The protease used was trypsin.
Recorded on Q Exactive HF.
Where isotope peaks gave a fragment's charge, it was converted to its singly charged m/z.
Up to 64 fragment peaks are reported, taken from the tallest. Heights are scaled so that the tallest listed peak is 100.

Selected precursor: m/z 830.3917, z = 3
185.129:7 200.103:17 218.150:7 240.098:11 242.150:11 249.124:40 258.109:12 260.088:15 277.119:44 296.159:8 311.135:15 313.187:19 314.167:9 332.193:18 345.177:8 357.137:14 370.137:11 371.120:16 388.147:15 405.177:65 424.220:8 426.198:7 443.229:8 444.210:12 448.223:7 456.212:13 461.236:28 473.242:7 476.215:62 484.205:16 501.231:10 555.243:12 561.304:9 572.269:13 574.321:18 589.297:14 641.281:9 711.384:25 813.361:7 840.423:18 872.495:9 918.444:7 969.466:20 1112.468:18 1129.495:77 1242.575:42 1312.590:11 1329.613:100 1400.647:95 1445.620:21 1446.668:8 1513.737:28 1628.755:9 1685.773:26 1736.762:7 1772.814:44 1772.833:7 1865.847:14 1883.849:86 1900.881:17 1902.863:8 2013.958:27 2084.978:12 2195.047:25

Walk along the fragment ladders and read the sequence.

The precursor, m/z 830.3917 with charge state 3+, has neutral mass 2488.153 Da.

y series | from C-terminus | start H2O + H+ (19.018):
y2 218.150: +199.132 = a gap (could be A + K, in either order)
y3 332.193: +114.043 = N
y4 461.236: +129.043 = E
y5 574.321: +113.085 = L/I
y6 711.384: +137.063 = H
y7 840.423: +129.039 = E
y8 969.466: +129.043 = E
y9 1129.495: +160.029 = C(+57.02)
y10 1242.575: +113.080 = L/I
y11 1329.613: +87.038 = S
y12 1400.647: +71.034 = A
y13 1513.737: +113.090 = L/I
y14 1628.755: +115.018 = D
y15 1685.773: +57.018 = G
y16 1772.814: +87.041 = S
y17 1900.881: +128.067 = Q
y18 2013.958: +113.077 = L/I
y19 2084.978: +71.020 = A
Between the last y ion and the whole peptide (MH+): 404.18 = residues left unassigned

b ions in order from the N-terminus, measured from a proton (1.007):
b2 277.119: +276.112 = a gap (could be E + F, in either order)
b3 405.177: +128.058 = Q
b4 476.215: +71.038 = A
b5 589.297: +113.082 = L/I

Putting the steps together: <276.112>QALQSGDLASLC(cam)EEHLEN<199.132>. This is not a full sequence. Read L as L or I.

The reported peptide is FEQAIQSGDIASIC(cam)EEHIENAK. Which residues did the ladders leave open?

Gap 276.112 -> FE (276.111)
Gap 199.132 -> AK (199.132)
Calculated mass 2488.154 Da; observed 2488.153 Da.

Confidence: 99%
Peak identities: 185.129 -> internal AI, 200.103 -> internal QA, 218.150 -> y2, 240.098 -> internal EQ-H2O, 242.150 -> internal IQ, 249.124 -> a2, 258.109 -> internal EQ, 260.088 -> internal SGD, 277.119 -> b2, 313.187 -> internal QAI, 332.193 -> y3, 388.147 -> b3-NH3, 405.177 -> b3, 443.229 -> y4-H2O, 444.210 -> y4-NH3, 448.223 -> a4, 461.236 -> y4, 476.215 -> b4, 561.304 -> a5, 572.269 -> b5-NH3, 574.321 -> y5, 589.297 -> b5, 711.384 -> y6, 840.423 -> y7, 969.466 -> y8, 1112.468 -> y9-NH3, 1129.495 -> y9, 1242.575 -> y10, 1312.590 -> y11-NH3, 1329.613 -> y11, 1400.647 -> y12, 1513.737 -> y13, 1628.755 -> y14, 1685.773 -> y15, 1772.814 -> y16, 1883.849 -> y17-NH3, 1900.881 -> y17, 2013.958 -> y18, 2084.978 -> y19, 2195.047 -> y20-H2O